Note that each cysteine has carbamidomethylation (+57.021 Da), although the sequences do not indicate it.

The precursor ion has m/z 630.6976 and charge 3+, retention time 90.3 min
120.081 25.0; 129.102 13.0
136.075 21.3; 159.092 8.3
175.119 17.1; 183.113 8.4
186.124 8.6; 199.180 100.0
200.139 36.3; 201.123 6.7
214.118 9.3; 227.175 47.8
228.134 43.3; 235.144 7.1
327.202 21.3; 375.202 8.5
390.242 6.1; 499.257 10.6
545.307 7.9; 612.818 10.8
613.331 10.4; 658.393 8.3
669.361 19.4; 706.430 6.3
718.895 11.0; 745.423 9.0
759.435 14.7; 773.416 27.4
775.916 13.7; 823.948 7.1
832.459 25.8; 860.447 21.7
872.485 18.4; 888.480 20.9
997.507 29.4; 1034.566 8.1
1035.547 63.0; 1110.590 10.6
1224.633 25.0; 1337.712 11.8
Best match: LILNVINLHDELNTLR
Confidence in the match: 0.99
PTMs: none
Formula: C84H144N24O25
Calculated monoisotopic mass: 1889.0734 Da
Precursor mass error: -1.3 ppm
Intensity explained: 63%
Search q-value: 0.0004
Protein: B30.2/SPRY domain-containing protein (si:ch211-14a17.10, A0A8P4GA14)
Position in protein: 757-772
Organism: Dicentrarchus labrax
Peptide ends: one end was not made by the enzyme
Order not fixed by the main ion series: E11-L15
Assigned peaks:
175.119 y1
186.124 y3-H2O++
199.180 a2
200.139 internal LN-CO
214.118 internal NV
227.175 b2
228.134 internal LN
327.202 internal LNV
499.257 y8++
612.818 y10++
669.361 y11++
718.895 y12++
745.423 y6
775.916 y13++
823.948 y14-NH3++
832.459 y14++
860.447 y7
997.507 y8
1110.590 y9
1224.633 y10
1337.712 y11

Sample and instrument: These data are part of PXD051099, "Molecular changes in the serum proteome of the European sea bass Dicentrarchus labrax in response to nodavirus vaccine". Origin (species): Dicentrarchus labrax. Sample details: material: blood serum. The digest was prepared with trypsin. The data come from Orbitrap Exploris 480.